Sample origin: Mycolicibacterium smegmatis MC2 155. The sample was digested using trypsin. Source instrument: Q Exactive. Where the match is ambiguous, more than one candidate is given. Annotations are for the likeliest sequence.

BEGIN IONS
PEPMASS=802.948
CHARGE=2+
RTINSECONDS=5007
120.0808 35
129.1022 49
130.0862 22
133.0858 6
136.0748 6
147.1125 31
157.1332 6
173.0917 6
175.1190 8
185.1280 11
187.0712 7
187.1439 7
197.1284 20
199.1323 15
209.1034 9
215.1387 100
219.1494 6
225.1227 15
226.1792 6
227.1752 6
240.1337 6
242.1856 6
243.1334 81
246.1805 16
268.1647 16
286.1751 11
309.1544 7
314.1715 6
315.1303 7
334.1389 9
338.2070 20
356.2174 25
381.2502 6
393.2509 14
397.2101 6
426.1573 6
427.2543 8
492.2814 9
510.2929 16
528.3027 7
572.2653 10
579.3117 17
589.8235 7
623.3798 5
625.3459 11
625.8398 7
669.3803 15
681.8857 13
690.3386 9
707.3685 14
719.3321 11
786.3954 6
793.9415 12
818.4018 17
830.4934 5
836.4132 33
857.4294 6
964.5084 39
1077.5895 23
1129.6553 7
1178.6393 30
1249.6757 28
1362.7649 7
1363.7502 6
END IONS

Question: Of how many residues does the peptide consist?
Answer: Length: 14 residues.

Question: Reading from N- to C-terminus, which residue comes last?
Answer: Lysine, written K.

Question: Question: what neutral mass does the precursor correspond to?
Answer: Result 1603.881 Da; calc: (m/z − 1.00728) × 2.

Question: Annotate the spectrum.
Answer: 120.0808 -> Imm-F, 129.1022 -> y1-H2O, 130.0862 -> y1-NH3, 147.1125 -> y1, 157.1332 -> internal LA-CO, 173.0917 -> internal AT, 185.1280 -> internal LA, 187.0712 -> internal GE, 215.1387 -> a2, 225.1227 -> b2-H2O, 227.1752 -> internal LL, 242.1856 -> internal LK, 243.1334 -> b2, 246.1805 -> y2, 268.1647 -> internal LAT-H2O, 286.1751 -> internal LAT, 315.1303 -> internal EQG, 334.1389 -> internal GEF, 338.2070 -> b3-H2O, 356.2174 -> b3, 393.2509 -> y3, 427.2543 -> b4, 510.2929 -> b5-H2O, 528.3027 -> b5, 579.3117 -> y5, 589.8235 -> y10^2, 623.3798 -> b6-H2O, 625.3459 -> y11^2, 681.8857 -> y12^2, 690.3386 -> y6-NH3, 707.3685 -> y6, 793.9415 -> p-H2O^2, 818.4018 -> y7-H2O, 836.4132 -> y7, 964.5084 -> y8, 1077.5895 -> y9, 1178.6393 -> y10, 1249.6757 -> y11, 1362.7649 -> y12

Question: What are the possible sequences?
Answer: {"ELLATLKEQGEFVK": "secure"}

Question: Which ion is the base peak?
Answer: m/z 215.1387 is due to a2, that is, the first 2 residues (EL), charge 1+, minus CO.